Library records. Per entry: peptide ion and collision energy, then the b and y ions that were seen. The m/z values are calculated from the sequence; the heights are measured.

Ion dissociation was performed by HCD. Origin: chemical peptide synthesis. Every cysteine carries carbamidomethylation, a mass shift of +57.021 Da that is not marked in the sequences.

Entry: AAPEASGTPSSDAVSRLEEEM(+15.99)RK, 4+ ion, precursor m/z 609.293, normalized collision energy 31
[143.081, 234] [b2]
[147.113, 364] [y1]
[225.628, 10] [y3++]
[240.134, 21] [b3]
[290.150, 43] [y4++]
[354.671, 23] [y5++]
[419.192, 26] [y6++]
[431.559, 55] [y10+++]
[440.214, 172] [b5]
[450.249, 71] [y3]
[455.238, 82] [y11+++]
[493.580, 31] [y12+++]
[522.591, 47] [y13+++]
[583.953, 999] [y15+++]
[597.301, 213] [y9++]
[617.635, 17] [y16+++]
[646.835, 396] [y10++]
[682.354, 413] [y11++]
[685.315, 18] [b8]
[732.346, 98] [y20+++]
[739.867, 227] [y12++]
[763.354, 89] [b22+++]
[764.697, 93] [y21+++]
[782.368, 12] [b9]
[783.383, 480] [y13++]
[788.376, 124] [y22+++]
[799.394, 12] [b17++]
[826.899, 390] [y14++]
[837.377, 11] [y6]
[875.425, 466] [y15++]
[925.949, 10] [y16++]
[950.461, 10] [y7]
[954.460, 6] [y17++]
[997.976, 118] [y18++]
[1033.495, 127] [y19++]
[1098.016, 56] [y20++]
[1142.496, 7] [b13]

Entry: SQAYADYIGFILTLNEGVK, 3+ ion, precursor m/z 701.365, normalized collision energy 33
[147.113, 204] [y1]
[216.098, 383] [b2]
[287.135, 228] [b3]
[303.203, 191] [y3]
[432.245, 161] [y4]
[521.235, 55] [b5]
[546.288, 439] [y5]
[636.262, 129] [b6]
[659.372, 429] [y6]
[760.420, 999] [y7]
[799.326, 184] [b7]
[873.504, 970] [y8]
[969.431, 236] [b9]
[986.588, 316] [y9]
[1116.500, 135] [b10]
[1133.656, 116] [y10]
[1190.678, 322] [y11]
[1303.762, 53] [y12]

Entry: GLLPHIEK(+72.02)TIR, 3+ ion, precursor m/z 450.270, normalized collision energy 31
[171.113, 387] [b2]
[175.119, 177] [y1]
[284.197, 39] [b3]
[288.203, 32] [y2]
[389.251, 83] [y3]
[416.250, 37] [y6++]
[484.780, 981] [y7++]
[518.309, 4] [b5]
[533.306, 999] [y8++]
[589.367, 111] [y4]
[589.848, 279] [y9++]
[718.409, 295] [y5]
[760.435, 9] [b7]
[831.493, 499] [y6]
[968.552, 131] [y7]
[1061.599, 2] [b9]
[1065.605, 7] [y8]

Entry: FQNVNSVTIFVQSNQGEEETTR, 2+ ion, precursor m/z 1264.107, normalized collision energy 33
[175.119, 164] [y1]
[276.134, 773] [b2]
[276.167, 103] [y2]
[377.214, 180] [y3]
[390.177, 620] [b3]
[489.246, 244] [b4]
[506.257, 199] [y4]
[603.289, 30] [b5]
[635.299, 211] [y5]
[690.321, 59] [b6]
[789.389, 46] [b7]
[821.364, 244] [y7]
[949.422, 139] [y8]
[1063.465, 199] [y9]
[1150.497, 554] [y10]
[1278.556, 677] [y11]
[1377.624, 544] [y12]
[1524.693, 999] [y13]
[1637.777, 280] [y14]
[1738.824, 570] [y15]
[1837.893, 112] [y16]
[1924.925, 110] [y17]

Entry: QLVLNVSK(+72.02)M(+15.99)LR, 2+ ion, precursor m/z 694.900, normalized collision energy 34
[175.119, 512] [y1]
[242.150, 999] [b2]
[288.203, 124] [y2]
[341.218, 47] [b3]
[454.302, 43] [b4]
[568.345, 38] [b5]
[1147.650, 620] [y9]
[1260.734, 46] [y10]

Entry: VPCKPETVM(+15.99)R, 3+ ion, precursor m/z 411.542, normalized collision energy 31
[175.119, 437] [y1]
[197.128, 100] [b2]
[211.115, 10] [y3++]
[322.154, 109] [y2]
[374.687, 55] [y6++]
[421.223, 69] [y3]
[438.734, 209] [y7++]
[522.270, 207] [y4]
[582.307, 49] [b5]
[651.313, 71] [y5]
[711.349, 19] [b6]
[748.366, 999] [y6]
[812.397, 3] [b7]
[876.461, 180] [y7]

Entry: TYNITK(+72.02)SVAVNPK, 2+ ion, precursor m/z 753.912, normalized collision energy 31
[147.113, 255] [y1]
[244.166, 572] [y2]
[265.118, 655] [b2]
[314.195, 91] [y6++]
[358.208, 621] [y3]
[379.161, 712] [b3]
[457.277, 206] [y4]
[457.769, 9] [y8++]
[490.258, 8] [b8++]
[492.245, 250] [b4]
[508.293, 151] [y9++]
[528.314, 399] [y5]
[593.293, 72] [b5]
[627.382, 248] [y6]
[632.333, 147] [b11++]
[714.414, 563] [y7]
[793.409, 62] [b6]
[914.531, 543] [y8]
[1015.578, 999] [y9]
[1128.662, 243] [y10]
[1242.705, 183] [y11]
[1405.769, 12] [y12]

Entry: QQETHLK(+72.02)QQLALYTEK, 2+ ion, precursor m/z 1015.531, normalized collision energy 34
[147.113, 720] [y1]
[276.155, 311] [y2]
[377.203, 999] [y3]
[540.266, 878] [y4]
[597.299, 502] [b9++]
[624.274, 237] [b5]
[653.350, 387] [y5]
[653.841, 377] [b10++]
[689.360, 386] [b11++]
[724.388, 300] [y6]
[837.472, 165] [y7]
[937.474, 400] [b7]
[951.502, 605] [y15++]
[1065.532, 358] [b8]
[1093.589, 323] [y9]
[1293.705, 507] [y10]
[1306.675, 209] [b10]
[1406.789, 300] [y11]
[1543.848, 220] [y12]

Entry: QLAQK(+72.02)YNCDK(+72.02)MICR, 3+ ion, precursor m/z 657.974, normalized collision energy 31
[175.119, 999] [y1]
[242.150, 380] [b2]
[313.187, 403] [b3]
[321.184, 194] [b5++]
[402.716, 6] [b6++]
[441.246, 516] [b4]
[459.738, 21] [b7++]
[579.274, 21] [y4]
[584.749, 164] [y8++]
[641.362, 535] [b5]
[666.281, 4] [y9++]
[804.425, 192] [b6]
[918.468, 112] [b7]
[922.429, 11] [y13++]
[1054.448, 5] [y7]
[1168.491, 744] [y8]

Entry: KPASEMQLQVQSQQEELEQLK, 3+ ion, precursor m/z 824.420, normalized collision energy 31
[147.113, 535] [y1]
[226.155, 147] [b2]
[260.197, 256] [y2]
[297.192, 78] [b3]
[384.224, 157] [b4]
[386.687, 242] [b7++]
[388.255, 289] [y3]
[443.229, 257] [b8++]
[444.737, 25] [y7++]
[507.258, 283] [b9++]
[508.767, 21] [y8++]
[513.267, 111] [b5]
[517.298, 499] [y4]
[556.792, 214] [b10++]
[572.796, 14] [y9++]
[616.312, 71] [y10++]
[620.821, 119] [b11++]
[630.382, 278] [y5]
[664.337, 118] [b12++]
[729.875, 33] [y12++]
[759.425, 359] [y6]
[772.366, 999] [b7]
[793.905, 55] [y13++]
[856.917, 114] [b15++]
[885.450, 636] [b8]
[888.467, 512] [y7]
[914.476, 88] [y15++]
[1013.508, 659] [b9]
[1016.526, 237] [y8]
[1042.502, 116] [b18++]
[1044.518, 142] [y17++]
[1112.577, 355] [b10]
[1123.552, 18] [y19++]
[1144.584, 183] [y9]
[1231.616, 860] [y10]
[1240.635, 12] [b11]
[1359.675, 257] [y11]
[1458.743, 17] [y12]
[1586.802, 38] [y13]
[1712.827, 14] [b15]